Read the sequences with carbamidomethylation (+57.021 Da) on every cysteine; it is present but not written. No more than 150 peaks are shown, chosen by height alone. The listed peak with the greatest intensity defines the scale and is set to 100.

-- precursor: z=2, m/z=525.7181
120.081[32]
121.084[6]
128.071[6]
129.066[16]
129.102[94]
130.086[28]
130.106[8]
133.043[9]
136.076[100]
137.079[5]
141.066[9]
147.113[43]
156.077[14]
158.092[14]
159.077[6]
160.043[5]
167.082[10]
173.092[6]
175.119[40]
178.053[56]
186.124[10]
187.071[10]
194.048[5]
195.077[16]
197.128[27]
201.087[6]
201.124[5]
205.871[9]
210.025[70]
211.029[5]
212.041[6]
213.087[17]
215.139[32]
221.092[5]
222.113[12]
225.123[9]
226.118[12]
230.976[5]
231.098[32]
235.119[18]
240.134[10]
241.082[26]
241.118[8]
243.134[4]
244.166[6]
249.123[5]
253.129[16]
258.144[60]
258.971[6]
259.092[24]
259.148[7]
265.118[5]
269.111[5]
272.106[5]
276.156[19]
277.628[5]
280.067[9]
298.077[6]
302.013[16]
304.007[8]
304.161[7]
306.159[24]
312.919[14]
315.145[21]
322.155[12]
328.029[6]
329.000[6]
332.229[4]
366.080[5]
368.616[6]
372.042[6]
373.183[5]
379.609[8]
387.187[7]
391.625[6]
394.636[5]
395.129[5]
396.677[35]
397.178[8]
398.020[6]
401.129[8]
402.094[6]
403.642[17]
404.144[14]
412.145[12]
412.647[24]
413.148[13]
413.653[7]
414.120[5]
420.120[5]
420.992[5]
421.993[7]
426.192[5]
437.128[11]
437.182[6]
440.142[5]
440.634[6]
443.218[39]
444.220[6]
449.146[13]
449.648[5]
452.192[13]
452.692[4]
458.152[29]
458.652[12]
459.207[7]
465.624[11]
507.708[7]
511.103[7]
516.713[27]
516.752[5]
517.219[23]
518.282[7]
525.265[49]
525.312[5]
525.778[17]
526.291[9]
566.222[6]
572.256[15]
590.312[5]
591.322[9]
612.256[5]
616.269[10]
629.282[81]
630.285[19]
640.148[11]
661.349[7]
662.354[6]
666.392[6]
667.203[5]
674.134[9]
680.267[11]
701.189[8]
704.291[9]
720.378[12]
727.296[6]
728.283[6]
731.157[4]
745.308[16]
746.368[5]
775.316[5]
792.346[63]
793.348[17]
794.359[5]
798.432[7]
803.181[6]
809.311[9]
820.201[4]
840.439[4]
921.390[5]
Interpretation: EEYGEHMR
Confidence: secure, 99%
Other contenders: none close
Share of listed intensity explained: 31%
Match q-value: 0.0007
Source protein: Actin-like protein 8 (ACTL8, Q9H568)
Species: Homo sapiens
Measured neutral mass: 1049.422 Da
Residues the ladder does not order: none
Peaks accounted for: 136.08: immonium Y, 137.08: immonium Y M+1, 158.09: y1-NH3, 175.12: y1, 231.10: a2, 241.08: b2-H2O, 259.09: b2, 277.63: y4-H2O^2+, 306.16: y2, 315.15: y5^2+, 396.68: y6^2+, 397.18: y6^2+ M+1, 426.19: y3-NH3, 443.22: y3, 444.22: y3 M+1, 452.19: y7-H2O^2+, 452.69: y7-H2O^2+ M+1, 516.71: p-H2O^2+, 517.22: p-H2O^2+ M+1, 572.26: y4, 612.26: y5-NH3, 629.28: y5, 630.29: y5 M+1, 775.32: y6-NH3, 792.35: y6, 793.35: y6 M+1, 921.39: y7

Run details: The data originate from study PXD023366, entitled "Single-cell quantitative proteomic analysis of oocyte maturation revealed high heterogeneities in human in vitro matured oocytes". Organism: Homo sapiens. Sample details: material: oocyte (single cell); time: metaphase II; treatment: in vitro maturation. The proteins underwent trypsin digestion. MS2 spectra: HCD, acquired on Q Exactive HF.